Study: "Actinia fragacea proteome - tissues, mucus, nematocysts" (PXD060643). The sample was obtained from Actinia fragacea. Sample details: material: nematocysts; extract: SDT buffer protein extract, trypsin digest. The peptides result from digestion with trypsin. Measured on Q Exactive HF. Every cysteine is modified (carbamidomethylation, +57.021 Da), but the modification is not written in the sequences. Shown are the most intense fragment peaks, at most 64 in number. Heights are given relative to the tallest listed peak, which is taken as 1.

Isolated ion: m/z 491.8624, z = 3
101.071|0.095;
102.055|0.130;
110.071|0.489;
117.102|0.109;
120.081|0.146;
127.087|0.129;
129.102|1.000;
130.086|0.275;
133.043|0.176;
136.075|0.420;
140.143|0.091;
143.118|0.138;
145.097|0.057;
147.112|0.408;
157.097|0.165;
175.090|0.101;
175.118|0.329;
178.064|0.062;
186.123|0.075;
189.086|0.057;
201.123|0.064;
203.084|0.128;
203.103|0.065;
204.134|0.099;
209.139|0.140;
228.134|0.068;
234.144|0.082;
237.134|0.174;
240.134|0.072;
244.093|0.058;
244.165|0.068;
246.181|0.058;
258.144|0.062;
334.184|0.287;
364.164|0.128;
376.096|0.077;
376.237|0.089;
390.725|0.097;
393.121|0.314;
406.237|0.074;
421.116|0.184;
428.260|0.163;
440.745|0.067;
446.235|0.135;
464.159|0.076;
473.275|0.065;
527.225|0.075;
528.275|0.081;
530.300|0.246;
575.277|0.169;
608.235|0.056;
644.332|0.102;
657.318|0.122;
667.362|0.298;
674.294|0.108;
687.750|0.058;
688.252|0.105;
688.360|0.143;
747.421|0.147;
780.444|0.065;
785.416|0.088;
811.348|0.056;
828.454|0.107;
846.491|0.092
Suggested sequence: VCCENHFYCGK (confidence 99%)
Mods: only the fixed ones; Formula: C61H88N18O19S3; Calculated mass: 1472.5635 Da; Mass error: +1.2 ppm; Intensity explained: 38%; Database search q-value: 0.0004; Protein match: Uncharacterized protein LOC116308013 (LOC116308013, A0A6P8J3J6); Location: 90-100
Fragment annotation:
imm(E): 102.06
imm(H): 110.07
imm(F): 120.08
y1-H2O: 129.10
y1-NH3: 130.09
imm(C(cam)): 133.04
imm(Y): 136.08
y1: 147.11
y2-H2O: 186.12
y2: 204.13
y3: 364.16
y4: 527.23
y5: 674.29
y10^2+: 687.75
y6: 811.35